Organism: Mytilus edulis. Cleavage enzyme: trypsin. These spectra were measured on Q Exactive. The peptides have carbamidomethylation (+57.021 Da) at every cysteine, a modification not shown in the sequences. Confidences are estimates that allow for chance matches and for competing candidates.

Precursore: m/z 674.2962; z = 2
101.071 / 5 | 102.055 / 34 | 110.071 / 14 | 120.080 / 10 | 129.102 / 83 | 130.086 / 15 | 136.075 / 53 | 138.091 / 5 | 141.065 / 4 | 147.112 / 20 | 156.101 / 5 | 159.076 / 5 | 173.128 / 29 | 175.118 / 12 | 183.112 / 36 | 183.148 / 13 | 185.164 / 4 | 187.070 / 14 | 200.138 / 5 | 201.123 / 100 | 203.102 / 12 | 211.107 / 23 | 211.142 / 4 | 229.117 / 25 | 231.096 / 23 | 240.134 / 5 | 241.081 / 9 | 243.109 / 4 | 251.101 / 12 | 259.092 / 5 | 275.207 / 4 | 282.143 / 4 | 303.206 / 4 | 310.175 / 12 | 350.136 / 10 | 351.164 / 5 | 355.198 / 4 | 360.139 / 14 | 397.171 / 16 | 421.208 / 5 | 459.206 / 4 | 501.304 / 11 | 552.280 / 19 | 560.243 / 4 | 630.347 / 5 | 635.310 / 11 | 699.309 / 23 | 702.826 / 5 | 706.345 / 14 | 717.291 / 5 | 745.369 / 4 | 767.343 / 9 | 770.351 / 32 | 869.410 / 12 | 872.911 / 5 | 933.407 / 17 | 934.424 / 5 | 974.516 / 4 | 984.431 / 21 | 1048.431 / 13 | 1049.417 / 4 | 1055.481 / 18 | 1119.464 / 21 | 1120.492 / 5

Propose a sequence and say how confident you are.
EVADYAM[Oxidation]NQYK [0.99]

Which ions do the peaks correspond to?
101.071 -> Q immonium, 102.055 -> a1, 129.102 -> y1-H2O, 130.086 -> y1-NH3, 136.075 -> Y immonium, 147.112 -> y1, 159.076 -> internal-AD-CO, 187.070 -> internal-AD, 201.123 -> a2, 211.107 -> b2-H2O, 229.117 -> b2, 243.109 -> internal-NQ, 282.143 -> b3-H2O, 310.175 -> y2, 397.171 -> b4-H2O, 421.208 -> y3-NH3, 552.280 -> y4, 560.243 -> y9++, 635.310 -> y5-CH4SO, 699.309 -> y5, 706.345 -> y6-CH4SO, 770.351 -> y6, 869.410 -> y7-CH4SO, 933.407 -> y7, 984.431 -> y8-CH4SO, 1048.431 -> y8, 1055.481 -> y9-CH4SO, 1119.464 -> y9

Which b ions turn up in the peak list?
b2.

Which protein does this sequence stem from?
alanine--glyoxylate transaminase (MEDL_37906, A0A8S3T2C7), residues 218 to 228.

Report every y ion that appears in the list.
y1, y2, y4, y5, y6, y7, y8 and y9.

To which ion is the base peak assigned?
The peak at m/z 201.123 comes from a2, that is, the first 2 residues (EV), charge 1+, minus CO.